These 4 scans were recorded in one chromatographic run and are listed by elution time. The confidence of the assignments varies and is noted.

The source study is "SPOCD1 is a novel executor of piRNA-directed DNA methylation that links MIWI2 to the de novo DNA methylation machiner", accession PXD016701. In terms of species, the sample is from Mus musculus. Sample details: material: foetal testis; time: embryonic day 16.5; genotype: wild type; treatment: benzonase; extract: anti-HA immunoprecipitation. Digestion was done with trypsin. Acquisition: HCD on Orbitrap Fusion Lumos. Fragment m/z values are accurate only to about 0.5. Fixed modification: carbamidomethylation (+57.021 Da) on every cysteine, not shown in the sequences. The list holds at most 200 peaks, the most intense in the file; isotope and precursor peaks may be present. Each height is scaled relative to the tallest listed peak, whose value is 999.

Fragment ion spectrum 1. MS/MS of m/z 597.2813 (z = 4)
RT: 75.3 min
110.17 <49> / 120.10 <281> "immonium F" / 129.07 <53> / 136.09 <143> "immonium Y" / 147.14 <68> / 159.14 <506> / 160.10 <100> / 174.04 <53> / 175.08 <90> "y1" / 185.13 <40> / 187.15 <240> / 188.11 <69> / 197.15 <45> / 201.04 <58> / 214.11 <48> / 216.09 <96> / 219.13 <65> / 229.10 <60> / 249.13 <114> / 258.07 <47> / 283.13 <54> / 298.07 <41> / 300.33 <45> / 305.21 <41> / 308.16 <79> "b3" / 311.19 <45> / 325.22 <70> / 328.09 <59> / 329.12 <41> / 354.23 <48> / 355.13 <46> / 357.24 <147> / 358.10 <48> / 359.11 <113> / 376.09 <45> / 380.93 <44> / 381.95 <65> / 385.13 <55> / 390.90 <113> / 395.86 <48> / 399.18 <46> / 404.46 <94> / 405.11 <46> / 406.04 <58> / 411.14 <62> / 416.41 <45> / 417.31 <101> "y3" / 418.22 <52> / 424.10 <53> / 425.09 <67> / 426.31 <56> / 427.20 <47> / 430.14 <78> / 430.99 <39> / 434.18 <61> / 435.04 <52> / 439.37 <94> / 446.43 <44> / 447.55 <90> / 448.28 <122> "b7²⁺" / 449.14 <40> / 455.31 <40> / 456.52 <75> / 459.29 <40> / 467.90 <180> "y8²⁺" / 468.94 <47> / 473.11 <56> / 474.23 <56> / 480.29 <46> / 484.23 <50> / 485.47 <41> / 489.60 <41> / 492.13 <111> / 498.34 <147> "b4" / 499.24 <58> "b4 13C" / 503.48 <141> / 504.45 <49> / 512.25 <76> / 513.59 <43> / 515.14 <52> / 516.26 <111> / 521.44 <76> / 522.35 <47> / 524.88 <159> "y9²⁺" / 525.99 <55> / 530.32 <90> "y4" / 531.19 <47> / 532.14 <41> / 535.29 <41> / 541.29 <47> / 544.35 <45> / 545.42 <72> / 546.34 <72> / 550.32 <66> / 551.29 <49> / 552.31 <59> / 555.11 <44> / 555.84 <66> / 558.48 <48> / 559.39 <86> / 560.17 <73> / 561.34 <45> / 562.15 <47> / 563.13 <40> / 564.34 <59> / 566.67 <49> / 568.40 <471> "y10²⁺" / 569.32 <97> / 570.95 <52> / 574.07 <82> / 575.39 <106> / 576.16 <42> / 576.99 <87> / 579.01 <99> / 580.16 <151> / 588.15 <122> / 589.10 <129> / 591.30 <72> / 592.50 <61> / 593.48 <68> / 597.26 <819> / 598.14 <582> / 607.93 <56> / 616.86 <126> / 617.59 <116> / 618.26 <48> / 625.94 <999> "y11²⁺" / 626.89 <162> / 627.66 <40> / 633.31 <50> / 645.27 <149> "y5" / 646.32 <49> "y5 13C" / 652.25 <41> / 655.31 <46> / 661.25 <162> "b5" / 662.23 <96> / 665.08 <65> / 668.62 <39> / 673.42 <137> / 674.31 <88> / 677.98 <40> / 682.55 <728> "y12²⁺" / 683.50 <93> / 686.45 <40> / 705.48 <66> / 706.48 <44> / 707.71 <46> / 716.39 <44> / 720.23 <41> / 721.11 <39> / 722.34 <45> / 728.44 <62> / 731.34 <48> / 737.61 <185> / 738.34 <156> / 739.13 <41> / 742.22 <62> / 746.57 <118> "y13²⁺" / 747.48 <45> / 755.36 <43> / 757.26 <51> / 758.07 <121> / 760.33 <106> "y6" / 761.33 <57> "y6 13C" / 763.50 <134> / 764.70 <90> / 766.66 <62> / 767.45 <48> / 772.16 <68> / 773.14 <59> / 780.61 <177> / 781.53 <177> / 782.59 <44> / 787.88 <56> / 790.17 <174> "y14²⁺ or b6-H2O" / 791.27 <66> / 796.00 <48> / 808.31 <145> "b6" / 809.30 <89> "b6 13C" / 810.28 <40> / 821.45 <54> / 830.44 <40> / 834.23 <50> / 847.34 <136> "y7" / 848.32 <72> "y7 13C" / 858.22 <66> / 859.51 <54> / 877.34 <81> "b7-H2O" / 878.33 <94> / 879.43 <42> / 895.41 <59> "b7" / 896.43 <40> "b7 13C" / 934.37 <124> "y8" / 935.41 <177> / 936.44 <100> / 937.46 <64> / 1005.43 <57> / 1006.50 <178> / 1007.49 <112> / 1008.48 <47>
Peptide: VAHW(kyn)YFSQLDSNSSDDINKR, fairly confident, 90%
Elemental formula: C103H152N30O36 | Calculated monoisotopic mass: 2385.0986 Da | Source protein: SPARC-related modular calcium-binding protein 1 (Smoc1, Q8BLY1)

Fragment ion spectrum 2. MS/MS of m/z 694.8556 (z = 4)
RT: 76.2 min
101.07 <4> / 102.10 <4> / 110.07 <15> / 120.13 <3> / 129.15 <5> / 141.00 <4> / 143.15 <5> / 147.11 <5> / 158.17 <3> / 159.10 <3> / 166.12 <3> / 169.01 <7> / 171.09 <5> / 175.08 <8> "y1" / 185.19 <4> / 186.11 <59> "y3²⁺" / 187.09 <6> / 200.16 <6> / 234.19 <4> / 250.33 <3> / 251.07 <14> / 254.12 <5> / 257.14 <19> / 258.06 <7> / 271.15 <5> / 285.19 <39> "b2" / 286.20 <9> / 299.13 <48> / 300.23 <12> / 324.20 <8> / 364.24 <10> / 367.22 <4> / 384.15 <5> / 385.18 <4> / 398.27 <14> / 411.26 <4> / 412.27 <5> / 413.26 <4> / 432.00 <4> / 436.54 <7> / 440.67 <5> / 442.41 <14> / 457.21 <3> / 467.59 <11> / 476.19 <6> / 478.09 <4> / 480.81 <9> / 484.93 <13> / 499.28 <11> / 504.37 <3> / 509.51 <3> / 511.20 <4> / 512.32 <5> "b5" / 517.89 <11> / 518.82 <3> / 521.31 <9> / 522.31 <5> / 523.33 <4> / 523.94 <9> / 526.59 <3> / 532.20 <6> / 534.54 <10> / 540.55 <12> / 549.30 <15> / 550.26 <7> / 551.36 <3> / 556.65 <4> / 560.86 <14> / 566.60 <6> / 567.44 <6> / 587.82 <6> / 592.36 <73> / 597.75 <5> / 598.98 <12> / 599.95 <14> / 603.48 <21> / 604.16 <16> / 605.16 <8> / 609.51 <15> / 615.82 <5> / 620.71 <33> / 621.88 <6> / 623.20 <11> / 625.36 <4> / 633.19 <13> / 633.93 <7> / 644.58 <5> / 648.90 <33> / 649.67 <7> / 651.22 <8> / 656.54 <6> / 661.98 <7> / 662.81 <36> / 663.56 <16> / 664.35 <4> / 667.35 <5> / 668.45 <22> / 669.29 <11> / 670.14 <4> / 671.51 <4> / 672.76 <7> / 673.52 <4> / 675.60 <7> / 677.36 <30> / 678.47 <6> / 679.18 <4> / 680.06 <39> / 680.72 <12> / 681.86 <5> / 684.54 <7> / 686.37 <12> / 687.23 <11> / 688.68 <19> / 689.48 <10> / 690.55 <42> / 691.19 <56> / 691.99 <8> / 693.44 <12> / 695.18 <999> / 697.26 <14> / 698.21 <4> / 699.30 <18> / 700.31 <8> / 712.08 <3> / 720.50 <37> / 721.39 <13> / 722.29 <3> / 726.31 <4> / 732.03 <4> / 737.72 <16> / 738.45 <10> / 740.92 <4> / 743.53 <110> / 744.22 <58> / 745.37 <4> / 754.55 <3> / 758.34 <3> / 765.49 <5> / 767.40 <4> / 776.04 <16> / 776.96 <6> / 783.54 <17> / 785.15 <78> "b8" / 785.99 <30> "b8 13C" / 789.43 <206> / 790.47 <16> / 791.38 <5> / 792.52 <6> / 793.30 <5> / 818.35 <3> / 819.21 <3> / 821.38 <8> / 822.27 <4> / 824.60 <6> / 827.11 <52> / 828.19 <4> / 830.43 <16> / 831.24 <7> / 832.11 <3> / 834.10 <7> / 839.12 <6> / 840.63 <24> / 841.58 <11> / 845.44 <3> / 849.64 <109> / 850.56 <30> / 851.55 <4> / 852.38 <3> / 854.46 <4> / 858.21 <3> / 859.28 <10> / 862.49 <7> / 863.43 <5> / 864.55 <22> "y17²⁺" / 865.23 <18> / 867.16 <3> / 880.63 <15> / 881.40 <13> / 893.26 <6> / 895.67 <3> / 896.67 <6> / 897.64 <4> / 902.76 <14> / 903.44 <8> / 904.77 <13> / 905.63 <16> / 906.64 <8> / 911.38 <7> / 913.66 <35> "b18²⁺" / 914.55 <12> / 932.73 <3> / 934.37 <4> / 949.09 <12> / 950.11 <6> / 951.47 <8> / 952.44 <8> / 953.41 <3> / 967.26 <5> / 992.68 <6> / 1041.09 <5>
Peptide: RKVAGSEGSSSTLVDYTSTSSTGGSPVR as its M+3 isotope, tentative, 40%; else anything else, tentative, 60%

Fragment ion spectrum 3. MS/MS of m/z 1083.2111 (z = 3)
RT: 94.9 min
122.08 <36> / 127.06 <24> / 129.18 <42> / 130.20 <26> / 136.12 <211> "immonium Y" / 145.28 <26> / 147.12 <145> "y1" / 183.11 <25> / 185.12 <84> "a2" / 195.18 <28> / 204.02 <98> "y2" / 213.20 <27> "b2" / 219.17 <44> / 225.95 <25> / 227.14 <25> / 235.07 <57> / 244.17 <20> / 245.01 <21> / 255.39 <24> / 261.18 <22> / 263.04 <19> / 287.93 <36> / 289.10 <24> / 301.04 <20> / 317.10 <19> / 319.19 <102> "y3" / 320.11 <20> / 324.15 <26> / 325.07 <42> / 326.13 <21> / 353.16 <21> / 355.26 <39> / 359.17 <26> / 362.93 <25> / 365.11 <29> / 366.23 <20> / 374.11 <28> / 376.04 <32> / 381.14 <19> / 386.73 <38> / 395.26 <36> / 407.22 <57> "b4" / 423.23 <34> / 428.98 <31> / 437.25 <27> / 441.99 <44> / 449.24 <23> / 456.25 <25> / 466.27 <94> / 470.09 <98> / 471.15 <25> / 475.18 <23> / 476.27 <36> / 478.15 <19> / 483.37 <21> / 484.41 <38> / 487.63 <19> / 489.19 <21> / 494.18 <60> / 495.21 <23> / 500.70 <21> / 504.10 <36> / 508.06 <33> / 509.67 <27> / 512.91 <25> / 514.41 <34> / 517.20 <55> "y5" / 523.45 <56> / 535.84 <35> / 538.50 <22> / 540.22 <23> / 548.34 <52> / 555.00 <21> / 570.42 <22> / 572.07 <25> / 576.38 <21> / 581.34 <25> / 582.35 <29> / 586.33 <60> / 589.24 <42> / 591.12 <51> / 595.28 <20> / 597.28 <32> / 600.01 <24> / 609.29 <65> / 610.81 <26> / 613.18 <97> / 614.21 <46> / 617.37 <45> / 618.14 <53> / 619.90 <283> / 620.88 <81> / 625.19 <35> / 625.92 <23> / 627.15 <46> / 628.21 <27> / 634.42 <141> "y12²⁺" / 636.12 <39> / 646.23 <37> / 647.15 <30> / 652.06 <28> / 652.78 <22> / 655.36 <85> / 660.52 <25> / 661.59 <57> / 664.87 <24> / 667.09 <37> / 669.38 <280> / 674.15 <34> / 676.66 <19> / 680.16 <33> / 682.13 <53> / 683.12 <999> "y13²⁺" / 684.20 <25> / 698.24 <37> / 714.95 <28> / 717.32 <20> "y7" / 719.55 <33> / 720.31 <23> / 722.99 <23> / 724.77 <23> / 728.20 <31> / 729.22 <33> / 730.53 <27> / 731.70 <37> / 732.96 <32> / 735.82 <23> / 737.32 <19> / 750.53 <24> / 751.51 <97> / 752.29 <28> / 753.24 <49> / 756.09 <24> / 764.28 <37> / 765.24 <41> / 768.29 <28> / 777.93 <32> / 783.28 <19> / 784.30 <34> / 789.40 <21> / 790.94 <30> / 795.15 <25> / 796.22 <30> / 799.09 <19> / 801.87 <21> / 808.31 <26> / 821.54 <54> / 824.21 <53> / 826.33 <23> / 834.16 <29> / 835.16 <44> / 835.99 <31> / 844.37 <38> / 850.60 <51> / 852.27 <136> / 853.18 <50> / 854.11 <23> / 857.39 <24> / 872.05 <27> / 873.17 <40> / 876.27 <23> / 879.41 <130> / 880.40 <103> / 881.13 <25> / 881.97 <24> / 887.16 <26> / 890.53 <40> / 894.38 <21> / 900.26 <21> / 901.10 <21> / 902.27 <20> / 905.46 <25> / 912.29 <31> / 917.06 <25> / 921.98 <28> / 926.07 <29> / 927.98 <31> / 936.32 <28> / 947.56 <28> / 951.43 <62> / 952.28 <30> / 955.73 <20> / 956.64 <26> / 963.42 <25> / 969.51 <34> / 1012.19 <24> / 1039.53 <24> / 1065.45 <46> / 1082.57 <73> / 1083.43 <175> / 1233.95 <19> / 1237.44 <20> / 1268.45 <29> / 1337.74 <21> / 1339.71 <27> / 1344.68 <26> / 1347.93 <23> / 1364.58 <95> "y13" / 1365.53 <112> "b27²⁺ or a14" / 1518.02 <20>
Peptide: VLPPEVADGSVVDDGVYAVPPPAEREAPTDGK as its M+1 isotope, fairly confident, 85%; else anything else, doubtful, 15%
Elemental formula: C143H224N36O50 | Calculated monoisotopic mass: 3245.6092 Da | Source protein: Breast cancer anti-estrogen resistance protein 1 (Bcar1, Q61140)

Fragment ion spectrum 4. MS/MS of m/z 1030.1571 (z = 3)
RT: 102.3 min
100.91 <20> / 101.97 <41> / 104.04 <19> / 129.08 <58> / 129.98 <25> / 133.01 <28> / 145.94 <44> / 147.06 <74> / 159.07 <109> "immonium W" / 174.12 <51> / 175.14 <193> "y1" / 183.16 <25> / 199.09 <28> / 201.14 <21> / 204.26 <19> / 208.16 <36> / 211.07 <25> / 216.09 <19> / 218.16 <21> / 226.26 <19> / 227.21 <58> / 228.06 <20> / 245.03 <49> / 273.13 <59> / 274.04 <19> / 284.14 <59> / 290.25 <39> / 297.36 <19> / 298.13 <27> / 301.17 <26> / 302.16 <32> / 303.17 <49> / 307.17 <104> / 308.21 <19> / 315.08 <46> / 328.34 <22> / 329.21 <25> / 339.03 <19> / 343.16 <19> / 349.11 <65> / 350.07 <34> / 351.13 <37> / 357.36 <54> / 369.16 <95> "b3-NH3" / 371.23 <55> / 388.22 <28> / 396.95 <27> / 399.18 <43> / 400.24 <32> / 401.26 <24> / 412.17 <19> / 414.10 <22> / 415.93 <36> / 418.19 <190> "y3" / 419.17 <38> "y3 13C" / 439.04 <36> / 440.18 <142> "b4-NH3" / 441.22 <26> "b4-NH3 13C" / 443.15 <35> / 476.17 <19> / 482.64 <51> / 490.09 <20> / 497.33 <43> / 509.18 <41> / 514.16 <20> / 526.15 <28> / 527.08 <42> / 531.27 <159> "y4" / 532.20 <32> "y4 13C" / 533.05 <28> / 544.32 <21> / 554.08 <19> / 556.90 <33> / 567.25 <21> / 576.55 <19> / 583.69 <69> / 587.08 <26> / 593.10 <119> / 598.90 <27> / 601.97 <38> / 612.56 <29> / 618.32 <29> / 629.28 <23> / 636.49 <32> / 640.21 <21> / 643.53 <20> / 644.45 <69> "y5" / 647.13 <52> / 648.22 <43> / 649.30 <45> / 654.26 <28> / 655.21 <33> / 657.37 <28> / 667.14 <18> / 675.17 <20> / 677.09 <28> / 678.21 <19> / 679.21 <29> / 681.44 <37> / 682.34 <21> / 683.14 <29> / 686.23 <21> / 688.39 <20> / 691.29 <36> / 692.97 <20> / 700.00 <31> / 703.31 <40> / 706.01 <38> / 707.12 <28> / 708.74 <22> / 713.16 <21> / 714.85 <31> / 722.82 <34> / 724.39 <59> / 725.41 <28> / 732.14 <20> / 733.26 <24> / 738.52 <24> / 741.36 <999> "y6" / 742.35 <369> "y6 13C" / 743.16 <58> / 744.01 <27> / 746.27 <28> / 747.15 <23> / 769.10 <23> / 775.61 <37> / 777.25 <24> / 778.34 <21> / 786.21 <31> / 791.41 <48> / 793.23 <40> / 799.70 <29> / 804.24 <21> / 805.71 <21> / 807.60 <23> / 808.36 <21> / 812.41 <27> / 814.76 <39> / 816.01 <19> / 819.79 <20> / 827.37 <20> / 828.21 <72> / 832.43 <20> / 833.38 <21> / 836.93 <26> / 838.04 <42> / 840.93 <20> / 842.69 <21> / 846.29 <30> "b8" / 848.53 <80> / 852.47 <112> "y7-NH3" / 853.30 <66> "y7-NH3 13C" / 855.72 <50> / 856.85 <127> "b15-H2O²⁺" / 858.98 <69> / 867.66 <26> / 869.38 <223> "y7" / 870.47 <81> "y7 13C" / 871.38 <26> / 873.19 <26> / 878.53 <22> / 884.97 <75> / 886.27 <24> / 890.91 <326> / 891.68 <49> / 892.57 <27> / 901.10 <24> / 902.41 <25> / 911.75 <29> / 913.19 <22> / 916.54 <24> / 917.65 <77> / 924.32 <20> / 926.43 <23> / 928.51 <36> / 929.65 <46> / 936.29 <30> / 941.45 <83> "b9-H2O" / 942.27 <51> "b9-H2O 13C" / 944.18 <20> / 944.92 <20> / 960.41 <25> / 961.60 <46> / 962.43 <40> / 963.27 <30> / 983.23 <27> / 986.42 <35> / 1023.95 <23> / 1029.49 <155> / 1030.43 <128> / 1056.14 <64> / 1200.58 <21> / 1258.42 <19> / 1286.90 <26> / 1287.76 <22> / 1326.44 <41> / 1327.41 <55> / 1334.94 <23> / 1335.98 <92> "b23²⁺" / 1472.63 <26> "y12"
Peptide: QPCASQSSLKDINWDSSQWQPLIQDR as its M+1 isotope, fairly confident, 85%; else anything else, doubtful, 15%
Elemental formula: C132H203N39O45S | Calculated monoisotopic mass: 3086.4516 Da | Source protein: Regulator of nonsense transcripts 1 (Upf1, Q9EPU0)